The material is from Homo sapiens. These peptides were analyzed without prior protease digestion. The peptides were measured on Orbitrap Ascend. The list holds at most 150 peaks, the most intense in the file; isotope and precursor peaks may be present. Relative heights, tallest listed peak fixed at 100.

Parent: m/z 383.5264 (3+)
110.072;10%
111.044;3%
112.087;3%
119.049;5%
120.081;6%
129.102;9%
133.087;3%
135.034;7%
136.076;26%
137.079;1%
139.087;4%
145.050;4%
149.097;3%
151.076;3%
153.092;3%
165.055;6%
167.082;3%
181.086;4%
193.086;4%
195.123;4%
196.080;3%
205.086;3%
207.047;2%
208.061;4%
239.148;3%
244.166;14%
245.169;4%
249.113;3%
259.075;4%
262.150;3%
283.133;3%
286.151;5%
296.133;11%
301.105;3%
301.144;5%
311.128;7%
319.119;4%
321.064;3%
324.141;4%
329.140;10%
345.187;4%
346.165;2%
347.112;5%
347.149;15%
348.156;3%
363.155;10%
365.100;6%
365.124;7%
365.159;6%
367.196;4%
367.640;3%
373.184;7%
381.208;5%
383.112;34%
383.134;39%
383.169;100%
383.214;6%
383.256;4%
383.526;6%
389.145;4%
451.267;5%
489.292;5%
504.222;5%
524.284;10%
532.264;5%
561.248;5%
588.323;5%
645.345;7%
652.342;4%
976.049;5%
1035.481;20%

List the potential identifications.
RESMGHRYI - 0.99

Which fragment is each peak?
110.072: imm H, 112.087: imm R-NH3, 136.076: imm Y, 137.079: imm Y iso1, 286.151: b2, 345.187: a3, 373.184: b3, 383.526: precursor 3+, 451.267: y3, 504.222: b4, 561.248: b5, 588.323: y4, 645.345: y5

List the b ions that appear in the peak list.
b2, b3, b4 and b5.

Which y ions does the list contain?
y3, y4 and y5.